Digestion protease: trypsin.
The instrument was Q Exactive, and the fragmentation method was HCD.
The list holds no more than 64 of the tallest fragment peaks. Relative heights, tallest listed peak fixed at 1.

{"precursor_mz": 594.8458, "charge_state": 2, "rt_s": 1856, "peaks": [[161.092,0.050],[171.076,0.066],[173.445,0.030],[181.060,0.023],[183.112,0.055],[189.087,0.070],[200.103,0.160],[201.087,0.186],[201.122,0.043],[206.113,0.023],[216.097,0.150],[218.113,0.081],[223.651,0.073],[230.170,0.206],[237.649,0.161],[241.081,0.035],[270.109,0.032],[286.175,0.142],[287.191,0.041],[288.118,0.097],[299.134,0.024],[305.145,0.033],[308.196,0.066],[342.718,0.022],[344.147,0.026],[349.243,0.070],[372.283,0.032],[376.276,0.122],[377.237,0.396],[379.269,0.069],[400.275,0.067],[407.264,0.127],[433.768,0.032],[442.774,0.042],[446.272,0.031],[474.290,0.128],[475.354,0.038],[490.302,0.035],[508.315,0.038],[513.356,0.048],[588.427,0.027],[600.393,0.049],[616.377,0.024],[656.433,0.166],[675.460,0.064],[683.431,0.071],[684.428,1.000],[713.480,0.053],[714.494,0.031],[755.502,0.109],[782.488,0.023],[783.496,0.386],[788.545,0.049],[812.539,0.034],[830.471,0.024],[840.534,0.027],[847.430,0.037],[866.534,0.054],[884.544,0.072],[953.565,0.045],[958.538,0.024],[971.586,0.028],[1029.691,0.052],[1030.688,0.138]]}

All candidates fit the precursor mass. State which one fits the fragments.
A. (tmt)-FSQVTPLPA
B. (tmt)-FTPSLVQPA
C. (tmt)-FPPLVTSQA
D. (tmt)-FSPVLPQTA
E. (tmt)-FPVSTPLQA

The answer is (tmt)-FPPLVTSQA, option C.

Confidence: very strong
Fragment matches: 684.428 -> b4, 377.237 -> b1, 783.496 -> b5, 230.170 -> tag ion, 201.087 -> y2-17, 656.433 -> a4, 200.103 -> y2-18, 216.097 -> int. SQ, 474.290 -> b2, 407.264 -> int. PPLV, 755.502 -> a5, 288.118 -> y3-17, 218.113 -> y2, 884.544 -> b6, 349.243 -> a1, 189.087 -> int. TS, 171.076 -> int. TS-18, 308.196 -> int. PPL, 183.112 -> int. VT-18, 866.534 -> b6-18, 161.092 -> int. TS-28, 953.565 -> b7-18, 201.122 -> int. VT, 508.315 -> int. PPLVT, 305.145 -> y3